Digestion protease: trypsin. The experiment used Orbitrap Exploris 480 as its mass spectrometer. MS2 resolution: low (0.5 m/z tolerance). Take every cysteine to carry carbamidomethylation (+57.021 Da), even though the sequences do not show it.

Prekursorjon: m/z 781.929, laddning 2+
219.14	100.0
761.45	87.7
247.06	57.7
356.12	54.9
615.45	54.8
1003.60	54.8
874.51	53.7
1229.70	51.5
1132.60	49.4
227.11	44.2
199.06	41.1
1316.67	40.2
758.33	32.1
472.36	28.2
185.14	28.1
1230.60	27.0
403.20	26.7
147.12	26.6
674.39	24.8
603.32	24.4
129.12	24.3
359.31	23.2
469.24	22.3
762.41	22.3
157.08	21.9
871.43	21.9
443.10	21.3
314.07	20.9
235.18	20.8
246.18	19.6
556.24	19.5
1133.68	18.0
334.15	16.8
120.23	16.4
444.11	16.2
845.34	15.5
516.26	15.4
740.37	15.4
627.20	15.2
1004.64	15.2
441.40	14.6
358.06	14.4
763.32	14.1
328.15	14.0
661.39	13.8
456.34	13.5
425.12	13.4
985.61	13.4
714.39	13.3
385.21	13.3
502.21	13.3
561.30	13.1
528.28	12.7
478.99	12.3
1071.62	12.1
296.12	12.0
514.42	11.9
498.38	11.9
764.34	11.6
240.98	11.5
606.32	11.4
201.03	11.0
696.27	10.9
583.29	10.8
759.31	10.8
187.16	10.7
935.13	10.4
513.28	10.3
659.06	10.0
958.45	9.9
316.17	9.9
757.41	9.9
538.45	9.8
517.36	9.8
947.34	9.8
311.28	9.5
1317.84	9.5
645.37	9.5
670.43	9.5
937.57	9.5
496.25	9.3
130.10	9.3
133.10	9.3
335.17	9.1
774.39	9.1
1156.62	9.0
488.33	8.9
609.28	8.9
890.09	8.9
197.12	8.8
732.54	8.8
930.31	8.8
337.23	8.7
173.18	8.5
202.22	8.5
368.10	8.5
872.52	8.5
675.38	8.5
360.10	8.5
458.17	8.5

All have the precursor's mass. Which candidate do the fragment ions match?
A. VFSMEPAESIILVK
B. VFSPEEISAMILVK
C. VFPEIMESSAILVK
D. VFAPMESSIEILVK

B; VFSPEEISAMILVK.

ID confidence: 99%
Matched peaks: 219.14 a(2)+ | 761.45 y(7)+ | 247.06 b(2)+ | 615.45 y(11)++ | 1003.60 y(9)+ | 874.51 y(8)+ | 1229.70 y(11)+ | 1132.60 y(10)+ | 1316.67 y(12)+ | 472.36 y(4)+ | 1230.60 y(11)+ M+1 | 403.20 a(4)+ | 147.12 y(1)+ | 674.39 y(6)+ | 603.32 y(5)+ | 129.12 y(1)-H2O+ | 359.31 y(3)+ | 762.41 y(7)+ M+1 | 871.43 b(8)-H2O+ | 246.18 y(2)+ | 1133.68 y(10)+ M+1 | 334.15 b(3)+ | 1004.64 y(9)+ M+1 | 661.39 a(6)+ | 659.06 y(12)++ | 316.17 b(3)-H2O+ | 1317.84 y(12)+ M+1 | 732.54 y(13)++ | 872.52 b(8)-H2O+ M+1 | 675.38 y(6)+ M+1